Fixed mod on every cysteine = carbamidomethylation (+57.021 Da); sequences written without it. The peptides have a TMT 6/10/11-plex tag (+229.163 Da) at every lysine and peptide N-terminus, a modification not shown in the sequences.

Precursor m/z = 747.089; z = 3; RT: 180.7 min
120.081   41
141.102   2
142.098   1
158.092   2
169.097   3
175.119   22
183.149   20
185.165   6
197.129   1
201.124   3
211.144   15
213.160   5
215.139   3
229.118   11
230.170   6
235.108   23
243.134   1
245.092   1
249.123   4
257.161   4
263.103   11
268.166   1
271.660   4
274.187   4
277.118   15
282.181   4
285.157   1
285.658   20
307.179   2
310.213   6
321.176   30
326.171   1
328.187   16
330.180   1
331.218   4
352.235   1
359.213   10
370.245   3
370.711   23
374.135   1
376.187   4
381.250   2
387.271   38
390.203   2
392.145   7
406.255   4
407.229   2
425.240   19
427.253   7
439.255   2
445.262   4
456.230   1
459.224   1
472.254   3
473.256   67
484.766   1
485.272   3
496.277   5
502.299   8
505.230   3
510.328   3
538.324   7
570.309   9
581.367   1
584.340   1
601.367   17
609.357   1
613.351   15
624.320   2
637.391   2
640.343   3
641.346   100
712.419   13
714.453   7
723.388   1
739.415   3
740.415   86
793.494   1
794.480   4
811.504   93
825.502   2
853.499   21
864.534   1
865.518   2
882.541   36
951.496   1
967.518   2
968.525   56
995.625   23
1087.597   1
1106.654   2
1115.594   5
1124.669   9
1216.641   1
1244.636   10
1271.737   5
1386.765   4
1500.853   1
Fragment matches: 175.119 y1 +R; 274.187 y2 +V; 387.271 y3 +L; 502.299 y4 +D; 601.367 y5 +V; 714.453 y6 +I; 811.504 y7 +P; 406.255 y7(2+); 882.541 y8 +A; 995.625 y9 +L; 1124.669 y10 +E; 1271.737 y11 +F; 1386.765 y12 +D; 359.213 b1 +E; 473.256 b2 +N; 570.309 b3 +P; 641.346 b4 +A; 740.415 b5 +V; 853.499 b6 +I; 968.525 b7 +D; 1115.594 b8 +F; 1244.636 b9 +E; 158.092 y1-NH3; 257.161 y2-NH3; 370.245 y3-NH3; 485.272 y4-NH3; 584.340 y5-NH3; 793.494 y7-H2O; 794.480 y7-NH3; 864.534 y8-H2O; 865.518 y8-NH3; 1106.654 y10-H2O; 456.230 b2-NH3; 624.320 b4-NH3; 723.388 b5-NH3; 951.496 b7-NH3; 331.218 a1; 445.262 a2; 613.351 a4; 712.419 a5; 825.502 a6; 1087.597 a8; 1216.641 a9; 141.102 int(PA-CO); 169.097 int(PA); 183.149 int(PI-CO); 185.165 int(VI-CO); 201.124 int(ID-CO); 211.144 int(PI); 213.160 int(VI); 215.139 int(EL-CO); 229.118 int(ID); 235.108 int(DF-CO); 243.134 int(EL); 249.123 int(FE-CO); 263.103 int(DF); 268.166 int(PAV); 277.118 int(FE); 282.181 int(LAP); 310.213 int(PIV); 328.187 int(VID); 374.135 int(DFE-H2O); 376.187 int(IDF); 381.250 int(PAVI); 390.203 int(FEL); 392.145 int(DFE); 425.240 int(PIVD); 427.253 int(VDLV); 496.277 int(PAVID); 505.230 int(IDFE); 538.324 int(PIVDL); 637.391 int(PIVDLV); 120.081 imm(F); 230.170 whole tag
Match: ENPAVIDFELAPIVDLVR
Probability correct: 99%
Modified residues: only the fixed ones; Formula: C100[13C]4H168N23[15N]O30; Cleavages seen: 17 of 17; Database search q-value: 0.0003; Residues the ladder does not order: none

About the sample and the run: The sample derives from Homo sapiens. Recorded for this sample: material: lung tissue; clinical group: never-smoker lung adenocarcinoma without EGFR or ALK alteration; extract: tryptic peptides, high-pH reversed-phase fraction, global proteome; fraction: 14. Peptides were generated by digestion with trypsin. Fragmentation was carried out by HCD, with Q Exactive as the instrument.